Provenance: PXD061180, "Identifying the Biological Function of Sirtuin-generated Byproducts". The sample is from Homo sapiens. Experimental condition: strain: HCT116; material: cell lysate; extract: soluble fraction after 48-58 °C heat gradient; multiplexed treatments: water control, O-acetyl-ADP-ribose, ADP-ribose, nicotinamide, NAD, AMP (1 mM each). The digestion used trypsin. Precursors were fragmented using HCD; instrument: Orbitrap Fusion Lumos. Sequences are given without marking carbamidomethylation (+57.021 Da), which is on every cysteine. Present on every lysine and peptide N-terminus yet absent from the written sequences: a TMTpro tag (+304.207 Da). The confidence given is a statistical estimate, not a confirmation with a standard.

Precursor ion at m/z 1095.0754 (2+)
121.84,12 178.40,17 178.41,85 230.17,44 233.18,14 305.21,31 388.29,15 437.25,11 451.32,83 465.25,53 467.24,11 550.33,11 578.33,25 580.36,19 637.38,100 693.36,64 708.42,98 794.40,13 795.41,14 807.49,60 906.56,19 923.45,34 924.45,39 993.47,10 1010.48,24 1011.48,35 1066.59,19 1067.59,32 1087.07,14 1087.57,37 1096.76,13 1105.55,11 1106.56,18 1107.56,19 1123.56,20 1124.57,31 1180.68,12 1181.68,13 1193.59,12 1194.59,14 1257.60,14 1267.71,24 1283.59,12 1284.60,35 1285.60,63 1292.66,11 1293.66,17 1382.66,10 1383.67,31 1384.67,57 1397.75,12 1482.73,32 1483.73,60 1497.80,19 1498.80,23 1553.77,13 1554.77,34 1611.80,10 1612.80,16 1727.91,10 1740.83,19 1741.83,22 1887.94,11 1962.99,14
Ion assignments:
  451.32 y1 +K
  580.36 y2 +E
  637.38 y3 +G
  708.42 y4 +A
  807.49 y5 +V
  906.56 y6 +V
  1066.59 y7 +C
  465.25 b1 +C
  578.33 b2 +I
  693.36 b3 +D
  794.40 b4 +T
  923.45 b5 +E
  1010.48 b6 +S
  1123.56 b7 +L
  1283.59 b8 +C
  1382.66 b9 +V
  1105.55 b7-H2O
  437.25 a1
  550.33 a2
  305.21 cleaved tag
  924.45 b5 iso1
Peptide: CIDTESLCVVAGEK
Posterior probability: 99%
Calculated mass: 2188.1365 Da
Precursor error: -0.1 ppm
Explained intensity: 43%
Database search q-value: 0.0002
From protein: Exosome complex component RRP45 (EXOSC9, Q06265)
Residues: 115-128
Measured neutral mass: 2188.136 Da
Order not fixed by the main ion series: none